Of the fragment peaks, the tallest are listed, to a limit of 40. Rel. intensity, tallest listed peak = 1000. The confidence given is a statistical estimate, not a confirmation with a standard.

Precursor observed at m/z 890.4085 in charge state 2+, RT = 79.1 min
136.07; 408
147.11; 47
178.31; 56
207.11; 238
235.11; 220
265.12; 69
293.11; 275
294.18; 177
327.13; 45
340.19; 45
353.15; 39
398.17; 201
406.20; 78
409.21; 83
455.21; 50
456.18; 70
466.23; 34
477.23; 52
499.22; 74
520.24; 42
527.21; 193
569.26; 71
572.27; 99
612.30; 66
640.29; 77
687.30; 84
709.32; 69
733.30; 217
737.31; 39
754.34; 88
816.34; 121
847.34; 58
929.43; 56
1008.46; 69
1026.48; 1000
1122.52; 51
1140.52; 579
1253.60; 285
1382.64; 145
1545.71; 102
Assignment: AYYELNPLEDYN(+0.98)FK
ID confidence: almost certain
Other contenders: none
Modifications: deamidation on N12; Calculated monoisotopic mass: 1778.8039 Da; Precursor mass error: -0.8 ppm; Share of listed intensity explained: 95%; Cleavages seen: 12 of 13; Precursor neutral mass: 1778.802 Da
What each peak is: imm. Y (136.07), y1 (147.11), a2 (207.11), b2 (235.11), int(YE-CO) (265.12), int(YE) (293.11), y2 (294.18), int(YY) (327.13), int(PLE) (340.19), b3 (398.17), int(YEL) (406.20), y3 (409.21), int(PLED) (455.21), int(YYE) (456.18), a4 (499.22), int(YELN) (520.24), b4 (527.21), int(YYEL) (569.26), y4 (572.27), a5 (612.30), b5 (640.29), y5 (687.30), int(PLEDYN(+0.98)) (733.30), b6-NH3 (737.31), b6 (754.34), y6 (816.34), y7 (929.43), y8-H2O (1008.46), y8 (1026.48), y9-H2O (1122.52), y9 (1140.52), y10 (1253.60), y11 (1382.64), y12 (1545.71)

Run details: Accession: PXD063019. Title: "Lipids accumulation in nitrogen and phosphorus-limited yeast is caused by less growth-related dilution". Organisms in this study: Yarrowia lipolytica and Rhodotorula toruloides. Sample details: strain: IFO0880; material: cells; method: label-free data-dependent acquisition, Orbitrap Fusion Lumos. Proteins were cut into peptides with trypsin. The technique used to fragment the peptides was HCD.